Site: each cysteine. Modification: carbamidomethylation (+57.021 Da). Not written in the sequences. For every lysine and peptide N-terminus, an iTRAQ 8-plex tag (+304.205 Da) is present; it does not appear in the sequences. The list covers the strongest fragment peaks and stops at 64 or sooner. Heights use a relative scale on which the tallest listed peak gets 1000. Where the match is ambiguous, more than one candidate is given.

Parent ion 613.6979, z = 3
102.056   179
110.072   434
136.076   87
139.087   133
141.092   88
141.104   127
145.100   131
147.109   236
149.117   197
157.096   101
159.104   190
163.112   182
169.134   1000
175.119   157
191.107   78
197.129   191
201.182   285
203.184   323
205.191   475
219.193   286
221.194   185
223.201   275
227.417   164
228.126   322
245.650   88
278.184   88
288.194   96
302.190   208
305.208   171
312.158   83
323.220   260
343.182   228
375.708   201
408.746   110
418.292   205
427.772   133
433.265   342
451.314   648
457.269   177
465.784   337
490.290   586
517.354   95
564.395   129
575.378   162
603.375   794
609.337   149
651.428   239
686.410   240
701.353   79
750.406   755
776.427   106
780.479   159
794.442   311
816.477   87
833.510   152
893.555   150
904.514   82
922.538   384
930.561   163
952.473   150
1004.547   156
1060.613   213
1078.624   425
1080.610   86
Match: QGLM[Oxidation]PVLESLK [high]
Modified residues: oxidation on M4
Molecular formula: C68[13C]14H143N19[15N]2O23S
Bond coverage: 9 of 10
Order not fixed by the main ion series: P5-V6
Ions assigned:
451.314 → y1+
564.395 → y2+
651.428 → y3+
780.479 → y4+
893.555 → y5+
433.265 → b1+
490.290 → b2+
603.375 → b3+
750.406 → b4+
686.410 → b4-CH4SO+
575.378 → a3+
102.056 → E immonium
305.208 → whole tag

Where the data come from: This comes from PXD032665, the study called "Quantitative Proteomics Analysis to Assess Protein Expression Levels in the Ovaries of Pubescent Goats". The origin of the sample is Capra hircus. Sample details: strain: Anhui white goat; material: ovary; itraq mix: prepubertal and pubertal ovaries. The digestion used trypsin. The mass spectrometer used for acquisition was Q Exactive HF.